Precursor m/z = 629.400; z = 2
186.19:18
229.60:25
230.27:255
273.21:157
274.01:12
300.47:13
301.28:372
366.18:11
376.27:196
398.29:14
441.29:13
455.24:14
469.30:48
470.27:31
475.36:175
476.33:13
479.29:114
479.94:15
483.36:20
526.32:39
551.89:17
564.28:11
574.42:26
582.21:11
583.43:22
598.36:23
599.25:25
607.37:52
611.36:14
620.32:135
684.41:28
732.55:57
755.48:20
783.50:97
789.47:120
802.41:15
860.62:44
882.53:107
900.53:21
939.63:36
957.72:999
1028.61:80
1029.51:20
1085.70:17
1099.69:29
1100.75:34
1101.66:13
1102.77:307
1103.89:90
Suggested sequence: [TMT6plex]-APAGTGVVK[TMT6plex] (confidence 0.99)
Formula: C51[13C]8H102N12[15N]2O15 | Explained intensity: 70% | Bonds covered: 7 of 8 | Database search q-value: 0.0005 | Protein: Citrate lyase alpha chain (PAPYR_9652, A0ABQ8U7X2) | Species: Paratrimastix pyriformis
Peak identities:
| m/z | ion |
|---|---|
| 273.21 | a1 |
| 301.28 | b1 |
| 376.27 | y1 |
| 398.29 | b2 |
| 441.29 | a3 |
| 469.30 | b3 |
| 475.36 | y2 |
| 476.33 | y2 iso1 |
| 479.29 | y8++ |
| 526.32 | b4 |
| 574.42 | y3 |
| 620.32 | precursor-H2O++ |
| 684.41 | b6 |
| 732.55 | y5 |
| 755.48 | a7 |
| 783.50 | b7 |
| 789.47 | y6 |
| 860.62 | y7 |
| 882.53 | b8 |
| 939.63 | y8-H2O |
| 957.72 | y8 |

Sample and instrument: The sample was obtained from Paratrimastix pyriformis. Sample details: material: cells; tmt channels: differential centrifugation subcellular fractions (LOPIT). The proteins underwent trypsin digestion. Note that the data were acquired on Orbitrap Fusion with CID fragmentation. Low-resolution MS/MS; allow 0.5 m/z on fragment masses.